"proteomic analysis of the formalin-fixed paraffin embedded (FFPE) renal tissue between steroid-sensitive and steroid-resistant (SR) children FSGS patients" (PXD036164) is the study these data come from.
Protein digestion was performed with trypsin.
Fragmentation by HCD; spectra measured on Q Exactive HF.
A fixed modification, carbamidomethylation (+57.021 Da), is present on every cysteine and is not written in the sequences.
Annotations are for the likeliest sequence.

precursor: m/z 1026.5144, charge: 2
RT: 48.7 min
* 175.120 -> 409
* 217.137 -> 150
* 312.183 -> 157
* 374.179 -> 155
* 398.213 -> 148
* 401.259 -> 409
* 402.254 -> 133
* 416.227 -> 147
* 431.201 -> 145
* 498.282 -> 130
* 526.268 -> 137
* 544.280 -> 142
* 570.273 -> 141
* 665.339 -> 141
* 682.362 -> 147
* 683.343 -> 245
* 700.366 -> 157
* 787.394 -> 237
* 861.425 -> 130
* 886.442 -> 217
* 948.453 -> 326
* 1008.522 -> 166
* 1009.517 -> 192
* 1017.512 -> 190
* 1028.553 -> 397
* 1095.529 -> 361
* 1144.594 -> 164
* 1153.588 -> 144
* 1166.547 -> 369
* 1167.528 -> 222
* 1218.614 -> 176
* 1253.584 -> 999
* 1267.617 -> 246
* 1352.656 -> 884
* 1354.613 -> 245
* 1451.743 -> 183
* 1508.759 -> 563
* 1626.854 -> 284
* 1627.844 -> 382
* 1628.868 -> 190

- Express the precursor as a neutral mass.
  The value is 2051.014 Da, the product of (m/z − 1.00728) and 2.

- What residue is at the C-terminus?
  That is arginine (R).

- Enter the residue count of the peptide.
  A total of 19 residues.

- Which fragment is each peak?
  y1	175.120
y2	312.183
b4-H2O	398.213
y4	498.282
b5-H2O	526.268
b5	544.280
b7-H2O	682.362
b7-NH3	683.343
b7	700.366
y7	861.425
y8	948.453
p-H2O 2+	1017.512
y9	1095.529
y10	1166.547
y11	1253.584
y12	1352.656
y13	1451.743
y14	1508.759

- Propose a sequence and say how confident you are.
  LSNTQGVVSAFSTMMSVHR [very strong, 99%]

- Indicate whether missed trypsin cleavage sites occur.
  None.

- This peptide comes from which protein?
  ATP synthase peripheral stalk subunit OSCP, mitochondrial (ATP5PO, P48047), residues 118 to 136.

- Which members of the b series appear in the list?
  b5 and b7.

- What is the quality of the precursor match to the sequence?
  The computed m/z is 1026.5037; the error is therefore +10.4 ppm.